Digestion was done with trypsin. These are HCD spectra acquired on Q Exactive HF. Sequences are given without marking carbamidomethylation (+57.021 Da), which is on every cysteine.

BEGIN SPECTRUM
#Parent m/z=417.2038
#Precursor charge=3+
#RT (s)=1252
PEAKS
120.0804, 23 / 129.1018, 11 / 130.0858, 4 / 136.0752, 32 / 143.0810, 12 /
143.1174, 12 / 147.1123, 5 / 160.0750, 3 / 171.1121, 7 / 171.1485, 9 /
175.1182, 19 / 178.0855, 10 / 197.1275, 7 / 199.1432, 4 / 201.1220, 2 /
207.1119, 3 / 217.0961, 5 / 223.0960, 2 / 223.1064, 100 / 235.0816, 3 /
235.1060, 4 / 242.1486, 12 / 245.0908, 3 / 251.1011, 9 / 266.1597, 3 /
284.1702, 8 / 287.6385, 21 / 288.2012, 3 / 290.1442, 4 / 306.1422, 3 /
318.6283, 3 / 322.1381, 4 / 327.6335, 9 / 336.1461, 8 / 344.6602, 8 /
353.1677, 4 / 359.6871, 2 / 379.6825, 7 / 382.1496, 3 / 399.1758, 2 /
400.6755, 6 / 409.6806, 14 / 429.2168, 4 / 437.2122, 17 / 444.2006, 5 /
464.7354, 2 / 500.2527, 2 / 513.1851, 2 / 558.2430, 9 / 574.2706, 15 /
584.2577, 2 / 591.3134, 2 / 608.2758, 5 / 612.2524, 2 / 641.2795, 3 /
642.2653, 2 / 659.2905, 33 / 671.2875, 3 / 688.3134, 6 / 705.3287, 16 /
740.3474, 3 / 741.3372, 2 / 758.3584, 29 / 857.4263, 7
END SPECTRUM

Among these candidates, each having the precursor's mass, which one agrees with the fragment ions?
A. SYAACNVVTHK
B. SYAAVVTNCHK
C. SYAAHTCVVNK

B fits best. Matched fragment ions of the b and y series: 8 for A, 14 for B and 7 for C.

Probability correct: 99%
Fragment annotation:
129.1018 → y1-H2O
130.0858 → y1-NH3
136.0752 → imm Y
143.0810 → internal-AA
143.1174 → internal-AV-CO
147.1123 → y1
171.1121 → internal-AV
171.1485 → internal-VV-CO
199.1432 → internal-VV
201.1220 → internal-VT
207.1119 → internal-YA-CO
223.1064 → a2
235.1060 → internal-YA
242.1486 → internal-AAV
251.1011 → b2
266.1597 → y2-H2O
284.1702 → y2
306.1422 → internal-YAA
322.1381 → b3
379.6825 → y6 2+
429.2168 → y7 2+
444.2006 → y3
464.7354 → y8 2+
500.2527 → y9 2+
513.1851 → internal-TNCH
558.2430 → y4
591.3134 → b6
641.2795 → y5-H2O
642.2653 → y5-NH3
659.2905 → y5
740.3474 → y6-H2O
741.3372 → y6-NH3
758.3584 → y6
857.4263 → y7